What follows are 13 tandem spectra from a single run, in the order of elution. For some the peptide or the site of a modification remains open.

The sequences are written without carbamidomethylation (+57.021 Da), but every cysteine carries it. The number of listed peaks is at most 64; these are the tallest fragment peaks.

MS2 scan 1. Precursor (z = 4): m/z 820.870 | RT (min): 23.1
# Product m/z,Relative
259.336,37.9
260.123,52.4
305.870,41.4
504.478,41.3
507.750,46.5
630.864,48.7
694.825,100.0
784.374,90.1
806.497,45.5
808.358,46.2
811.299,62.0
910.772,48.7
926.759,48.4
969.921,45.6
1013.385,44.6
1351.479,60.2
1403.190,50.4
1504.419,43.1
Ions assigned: none
Candidate: not identified

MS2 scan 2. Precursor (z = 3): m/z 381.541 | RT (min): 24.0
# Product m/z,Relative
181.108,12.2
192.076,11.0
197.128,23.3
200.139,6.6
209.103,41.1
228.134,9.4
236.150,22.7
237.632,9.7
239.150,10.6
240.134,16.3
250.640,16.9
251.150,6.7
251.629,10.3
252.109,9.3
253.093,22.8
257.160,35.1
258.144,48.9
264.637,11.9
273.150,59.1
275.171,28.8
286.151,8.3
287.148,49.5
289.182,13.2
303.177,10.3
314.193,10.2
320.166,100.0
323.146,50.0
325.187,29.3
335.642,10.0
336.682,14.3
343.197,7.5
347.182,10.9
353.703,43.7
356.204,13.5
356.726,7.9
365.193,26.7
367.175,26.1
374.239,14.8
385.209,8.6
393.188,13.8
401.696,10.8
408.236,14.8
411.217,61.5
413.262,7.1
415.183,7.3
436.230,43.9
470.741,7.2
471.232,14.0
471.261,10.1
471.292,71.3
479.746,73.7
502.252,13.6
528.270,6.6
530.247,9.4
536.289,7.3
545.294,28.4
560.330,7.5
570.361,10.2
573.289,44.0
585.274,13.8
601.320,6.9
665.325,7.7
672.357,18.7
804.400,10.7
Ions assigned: 289.182 (y(4)^2), 353.703 (y(5)^2 +E), 411.217 (y(6)^2 +D), 479.746 (y(7)^2 +H), 320.166 (y(7)^3), 536.289 (y(8)^2 +L), 314.193 (y(2)-NH3), 413.262 (y(3)-NH3), 560.330 (y(4)-NH3), 804.400 (y(6)-NH3), 470.741 (y(7)-H2O^2), 471.232 (y(7)-NH3^2)
Candidate: ALHDEFVRR (very high)
Mods: none
Intensity explained: 26%
Bond coverage: 5 of 8
Protein's organism: Chaetomium thermophilum
Residues whose order the peaks leave open: F6-R9

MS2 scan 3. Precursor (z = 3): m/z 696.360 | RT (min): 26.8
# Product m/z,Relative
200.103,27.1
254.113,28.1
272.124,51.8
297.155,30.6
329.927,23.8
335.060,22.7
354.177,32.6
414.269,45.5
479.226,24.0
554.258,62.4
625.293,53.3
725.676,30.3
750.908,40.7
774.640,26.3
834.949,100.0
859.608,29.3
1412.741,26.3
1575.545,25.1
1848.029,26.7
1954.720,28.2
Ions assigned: 414.269 (y(4)), 750.908 (y(14)^2), 834.949 (y(16)^2 +PA), 272.124 (b(3)-H2O)
Candidate: STTEPAPKADAEFEAKPAVK (low)

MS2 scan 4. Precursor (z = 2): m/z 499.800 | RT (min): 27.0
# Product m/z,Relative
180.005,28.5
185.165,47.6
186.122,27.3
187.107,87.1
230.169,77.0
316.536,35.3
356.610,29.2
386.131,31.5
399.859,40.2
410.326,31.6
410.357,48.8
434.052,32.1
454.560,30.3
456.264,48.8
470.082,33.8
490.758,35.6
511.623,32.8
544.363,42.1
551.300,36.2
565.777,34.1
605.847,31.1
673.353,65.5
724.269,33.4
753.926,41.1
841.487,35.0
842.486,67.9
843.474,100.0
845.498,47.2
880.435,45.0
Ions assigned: none
Candidate: unassigned

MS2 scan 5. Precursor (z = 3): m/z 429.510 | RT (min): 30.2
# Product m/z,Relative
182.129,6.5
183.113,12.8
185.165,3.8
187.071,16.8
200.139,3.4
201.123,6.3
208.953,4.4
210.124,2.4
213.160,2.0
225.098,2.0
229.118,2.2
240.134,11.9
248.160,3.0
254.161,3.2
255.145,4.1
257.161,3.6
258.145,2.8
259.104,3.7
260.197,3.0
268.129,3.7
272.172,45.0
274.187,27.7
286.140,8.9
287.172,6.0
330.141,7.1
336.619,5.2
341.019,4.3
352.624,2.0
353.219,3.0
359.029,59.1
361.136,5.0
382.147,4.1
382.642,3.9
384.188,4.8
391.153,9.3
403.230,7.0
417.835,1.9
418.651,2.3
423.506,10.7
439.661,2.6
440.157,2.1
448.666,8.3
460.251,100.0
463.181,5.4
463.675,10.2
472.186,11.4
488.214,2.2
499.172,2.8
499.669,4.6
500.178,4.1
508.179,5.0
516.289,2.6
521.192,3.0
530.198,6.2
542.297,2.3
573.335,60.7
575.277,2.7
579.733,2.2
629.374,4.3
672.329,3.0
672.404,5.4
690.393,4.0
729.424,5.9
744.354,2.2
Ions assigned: none
Candidate: no confident match
Some peaks fit a peptide that may have been co-isolated: EGVLGEVR (2+), giving 187.071 (b(2)), 274.187 (y(2)), 286.140 (b(3)), 403.230 (y(3)), 460.251 (y(4)), 573.335 (y(5)), 672.404 (y(6)), 729.424 (y(7))

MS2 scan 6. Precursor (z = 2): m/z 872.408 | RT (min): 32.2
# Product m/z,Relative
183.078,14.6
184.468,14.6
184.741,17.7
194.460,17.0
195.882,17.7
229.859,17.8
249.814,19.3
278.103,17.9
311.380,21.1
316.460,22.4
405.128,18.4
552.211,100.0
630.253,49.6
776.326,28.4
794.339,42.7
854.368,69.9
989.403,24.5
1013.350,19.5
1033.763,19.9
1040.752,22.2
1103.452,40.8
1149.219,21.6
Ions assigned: 989.403 (y(8)), 1103.452 (y(9) +N)
Candidate: NATGALLNMTHSDENR (low)

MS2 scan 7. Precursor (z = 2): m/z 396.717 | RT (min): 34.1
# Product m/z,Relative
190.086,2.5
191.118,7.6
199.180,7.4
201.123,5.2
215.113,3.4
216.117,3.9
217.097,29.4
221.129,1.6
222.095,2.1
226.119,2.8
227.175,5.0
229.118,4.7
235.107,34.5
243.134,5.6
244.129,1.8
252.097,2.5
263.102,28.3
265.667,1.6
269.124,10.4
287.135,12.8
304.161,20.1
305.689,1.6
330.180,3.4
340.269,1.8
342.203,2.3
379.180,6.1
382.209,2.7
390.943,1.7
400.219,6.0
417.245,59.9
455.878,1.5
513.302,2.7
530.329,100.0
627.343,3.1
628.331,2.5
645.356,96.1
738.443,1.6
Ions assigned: none
Candidate: no peptide assigned

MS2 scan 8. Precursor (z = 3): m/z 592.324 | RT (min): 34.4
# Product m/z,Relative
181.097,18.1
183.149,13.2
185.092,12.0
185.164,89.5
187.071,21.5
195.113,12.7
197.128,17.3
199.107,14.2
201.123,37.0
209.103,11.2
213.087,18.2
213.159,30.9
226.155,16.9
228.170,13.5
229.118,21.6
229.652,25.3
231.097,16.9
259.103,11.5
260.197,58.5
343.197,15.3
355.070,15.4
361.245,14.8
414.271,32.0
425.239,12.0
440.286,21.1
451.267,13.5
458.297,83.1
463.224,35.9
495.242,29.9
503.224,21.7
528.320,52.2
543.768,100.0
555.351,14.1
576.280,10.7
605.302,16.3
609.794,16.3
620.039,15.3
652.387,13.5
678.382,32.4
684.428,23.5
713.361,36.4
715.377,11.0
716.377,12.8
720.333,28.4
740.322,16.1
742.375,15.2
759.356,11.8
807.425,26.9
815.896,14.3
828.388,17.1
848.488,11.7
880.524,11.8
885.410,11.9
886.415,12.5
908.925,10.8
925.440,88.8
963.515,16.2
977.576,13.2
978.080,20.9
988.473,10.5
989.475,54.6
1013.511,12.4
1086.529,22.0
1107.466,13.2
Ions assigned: 528.320 (y(10)^2), 605.302 (b(5)), 720.333 (b(6) +D), 609.794 (b(11)^2), 716.377 (y(13)-NH3^2), 759.356 (b(7)-H2O), 1086.529 (b(10)-NH3), 543.768 (b(10)-NH3^2)
Candidate: GIRDYDGIRGDIVIGR (low)

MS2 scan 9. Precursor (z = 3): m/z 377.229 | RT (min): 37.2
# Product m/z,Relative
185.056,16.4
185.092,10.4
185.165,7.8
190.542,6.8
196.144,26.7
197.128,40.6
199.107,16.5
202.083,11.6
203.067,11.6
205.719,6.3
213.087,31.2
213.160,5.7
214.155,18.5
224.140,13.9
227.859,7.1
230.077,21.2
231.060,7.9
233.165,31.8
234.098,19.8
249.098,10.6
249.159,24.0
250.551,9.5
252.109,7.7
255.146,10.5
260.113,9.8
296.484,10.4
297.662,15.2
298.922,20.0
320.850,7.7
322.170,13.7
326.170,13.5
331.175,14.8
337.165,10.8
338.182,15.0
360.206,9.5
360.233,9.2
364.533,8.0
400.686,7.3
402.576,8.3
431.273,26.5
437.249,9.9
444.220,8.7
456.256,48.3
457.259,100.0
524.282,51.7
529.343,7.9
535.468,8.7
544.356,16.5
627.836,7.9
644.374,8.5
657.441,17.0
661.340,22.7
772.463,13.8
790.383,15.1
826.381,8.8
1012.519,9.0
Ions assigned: 360.233 (y(3) +GRK), 431.273 (y(4) +A), 544.356 (y(5) +I), 657.441 (y(6) +L), 772.463 (y(7) +D), 233.165 (a(2))
Candidate: FLPDLIAGRK (high)
Mods: none
Intensity explained: 12%
Bond coverage: 5 of 9
Protein's organism: Chaetomium thermophilum
Residues whose order the peaks leave open: F1-P3, G8-K10
Probable second peptide in the scan: QIPEHSVYR (3+), giving 338.182 (y(2)), 437.249 (y(3)), 524.282 (y(4)), 661.340 (y(5)), 790.383 (y(6))

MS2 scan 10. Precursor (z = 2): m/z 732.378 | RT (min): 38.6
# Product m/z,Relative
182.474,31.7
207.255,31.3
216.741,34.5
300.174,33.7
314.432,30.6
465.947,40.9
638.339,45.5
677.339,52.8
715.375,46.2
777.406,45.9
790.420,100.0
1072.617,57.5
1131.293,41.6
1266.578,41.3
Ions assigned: 677.339 (y(6)), 790.420 (y(7) +I), 638.339 (y(12)^2)
Candidate: TSPTSSIISGFNPR (low)

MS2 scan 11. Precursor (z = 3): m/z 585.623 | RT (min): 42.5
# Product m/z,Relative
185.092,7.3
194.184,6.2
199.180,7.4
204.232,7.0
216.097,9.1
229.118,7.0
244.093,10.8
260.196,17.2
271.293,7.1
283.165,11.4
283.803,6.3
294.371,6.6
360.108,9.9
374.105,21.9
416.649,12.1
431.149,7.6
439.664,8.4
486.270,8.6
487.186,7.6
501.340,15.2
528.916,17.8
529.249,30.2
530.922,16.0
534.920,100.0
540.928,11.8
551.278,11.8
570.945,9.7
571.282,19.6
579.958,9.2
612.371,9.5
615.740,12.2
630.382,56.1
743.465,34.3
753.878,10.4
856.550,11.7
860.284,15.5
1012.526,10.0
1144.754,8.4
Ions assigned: none
Candidate: no confident match

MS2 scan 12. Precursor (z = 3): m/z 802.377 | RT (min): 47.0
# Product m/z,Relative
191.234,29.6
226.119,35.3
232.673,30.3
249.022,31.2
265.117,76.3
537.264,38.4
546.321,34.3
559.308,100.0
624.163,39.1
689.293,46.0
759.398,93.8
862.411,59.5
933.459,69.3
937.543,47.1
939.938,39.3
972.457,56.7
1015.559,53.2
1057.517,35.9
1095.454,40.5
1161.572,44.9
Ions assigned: none
Candidate: no reliable match

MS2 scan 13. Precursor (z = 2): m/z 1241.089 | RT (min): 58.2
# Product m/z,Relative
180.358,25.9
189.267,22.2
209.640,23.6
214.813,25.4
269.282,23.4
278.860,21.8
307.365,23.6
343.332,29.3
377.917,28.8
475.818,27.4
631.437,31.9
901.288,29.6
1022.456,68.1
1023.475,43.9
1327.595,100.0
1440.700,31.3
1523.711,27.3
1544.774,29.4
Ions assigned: 1022.456 (y(9)), 1327.595 (y(12) +GFT), 1440.700 (y(13) +I), 1023.475 (b(9)-H2O)
Candidate: VIDDDPLSWIGFTPDAIMTSCK (low)

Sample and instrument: Source species: Thermochaetoides thermophila. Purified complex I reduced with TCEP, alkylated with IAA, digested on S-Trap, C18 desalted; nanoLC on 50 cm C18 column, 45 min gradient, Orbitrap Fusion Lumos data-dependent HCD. The enzyme used for digestion was trypsin. Instrument = Orbitrap Fusion Lumos; fragmentation = HCD.